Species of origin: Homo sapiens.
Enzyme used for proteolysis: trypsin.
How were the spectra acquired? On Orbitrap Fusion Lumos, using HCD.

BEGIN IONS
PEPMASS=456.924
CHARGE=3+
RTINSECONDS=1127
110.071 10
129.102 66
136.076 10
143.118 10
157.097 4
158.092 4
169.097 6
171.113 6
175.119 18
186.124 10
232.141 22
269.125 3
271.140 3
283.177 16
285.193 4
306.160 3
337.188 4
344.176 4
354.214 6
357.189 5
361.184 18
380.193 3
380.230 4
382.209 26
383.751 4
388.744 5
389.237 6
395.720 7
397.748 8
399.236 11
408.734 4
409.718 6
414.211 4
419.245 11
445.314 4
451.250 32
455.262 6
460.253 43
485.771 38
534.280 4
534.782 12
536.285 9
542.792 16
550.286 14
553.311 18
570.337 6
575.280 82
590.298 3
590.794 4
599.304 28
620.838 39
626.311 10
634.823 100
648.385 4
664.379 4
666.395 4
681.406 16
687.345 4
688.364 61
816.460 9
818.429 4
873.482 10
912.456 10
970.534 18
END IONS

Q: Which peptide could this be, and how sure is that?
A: KGVNPGKLDVEGR (confidence 0.99)

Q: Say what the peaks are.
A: 575.280: y5, 129.102: GV-CO internal, 688.364: y6, 460.253: y4, 620.838: y12 2+, 485.771: y9 2+, 451.250: precursor-NH3 3+, 382.209: b4-NH3, 232.141: y2, 175.119: y1, 553.311: b6, 361.184: y3, 970.534: y9, 542.792: y10 2+, 283.177: PGK internal, 681.406: b7, 399.236: b4, 186.124: b2, 873.482: y8, 536.285: b6-NH3, 816.460: y7, 397.748: b8 2+, 169.097: b2-NH3, 389.237: b8-NH3 2+, 455.262: b9 2+, 388.744: b8-H2O 2+, 408.734: y7 2+, 664.379: b7-NH3, 534.280: y10-NH3 2+, 285.193: b3, 157.097: GV internal, 158.092: y1-NH3, 271.140: GVN internal, 269.125: NPG internal

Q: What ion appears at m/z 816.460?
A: The peak at m/z 816.460 is the ion y7, which here means the last 7 residues (KLDVEGR), charge 1+.